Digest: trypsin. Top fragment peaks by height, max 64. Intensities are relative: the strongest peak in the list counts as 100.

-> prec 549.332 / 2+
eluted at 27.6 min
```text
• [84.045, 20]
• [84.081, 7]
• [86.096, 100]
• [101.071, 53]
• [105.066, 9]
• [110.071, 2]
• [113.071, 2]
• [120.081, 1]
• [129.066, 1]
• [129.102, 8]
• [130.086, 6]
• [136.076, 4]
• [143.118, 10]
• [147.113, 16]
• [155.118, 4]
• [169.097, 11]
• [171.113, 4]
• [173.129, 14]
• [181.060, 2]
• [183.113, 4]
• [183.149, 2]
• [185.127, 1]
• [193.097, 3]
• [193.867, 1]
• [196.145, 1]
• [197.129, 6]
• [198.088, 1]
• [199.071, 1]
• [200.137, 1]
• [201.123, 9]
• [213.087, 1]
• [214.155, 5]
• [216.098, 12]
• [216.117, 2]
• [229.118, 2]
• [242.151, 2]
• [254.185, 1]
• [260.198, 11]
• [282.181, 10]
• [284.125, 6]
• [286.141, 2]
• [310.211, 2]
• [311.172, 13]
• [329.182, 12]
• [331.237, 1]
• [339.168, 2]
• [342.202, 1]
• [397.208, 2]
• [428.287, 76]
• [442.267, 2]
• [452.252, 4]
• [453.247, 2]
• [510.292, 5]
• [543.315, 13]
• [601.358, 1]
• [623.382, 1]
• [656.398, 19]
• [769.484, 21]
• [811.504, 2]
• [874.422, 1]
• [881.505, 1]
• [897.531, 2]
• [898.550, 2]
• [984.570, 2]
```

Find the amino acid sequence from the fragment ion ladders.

For the precursor at m/z 549.332 in charge state 2+, the neutral mass is 1096.649 Da.

The y-ion series, read from the C-terminus, with a start of 19.018 (water plus a proton):
y1 147.113: +128.095 = K
y2 260.198: +113.085 = L/I
y3 331.237: +71.039 = A
y4 428.287: +97.050 = P
y5 543.315: +115.028 = D
y6 656.398: +113.083 = L/I
y7 769.484: +113.086 = L/I
y9 984.570: +215.086 = a gap that may be N + T, or Q + S (this step gives no order)
What is left from the last y ion to MH+: 113.09 = L/I

b fragments, read from the N-terminus, starting with one proton (1.007):
b2 201.123: +200.116 = a gap that may be L/I + S, or T + V (this step gives no order)
b3 329.182: +128.059 = Q
b4 442.267: +113.085 = L/I

Across the two ladders, b 201.123 to the complement of y 984.570: 87.03 = S

Match: LSQLIDPAIK, calculated mass 1096.649 Da. Telling L from I takes more than these masses.

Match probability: 0.99
Ion assignments: y1+ (147.113), y2+ (260.198), y3+ (331.237), y4+ (428.287), y5+ (543.315), y6+ (656.398), y7+ (769.484), y9+ (984.570), b2+ (201.123), b3+ (329.182), b4+ (442.267), y1-H2O+ (129.102), y1-NH3+ (130.086), b2-H2O+ (183.113), b3-H2O+ (311.172), a2+ (173.129), internal PA (169.097), internal AI (185.127), internal SQ-H2O (198.088), internal DP (213.087), internal QL-CO (214.155), internal SQ (216.098), internal ID (229.118), internal QL (242.151), internal PAI (282.181), internal DPA (284.125), internal LID (342.202), internal IDPA (397.208), imm Q-NH3 (84.045), imm K-NH3 (84.081), imm L/I (86.096), imm Q (101.071)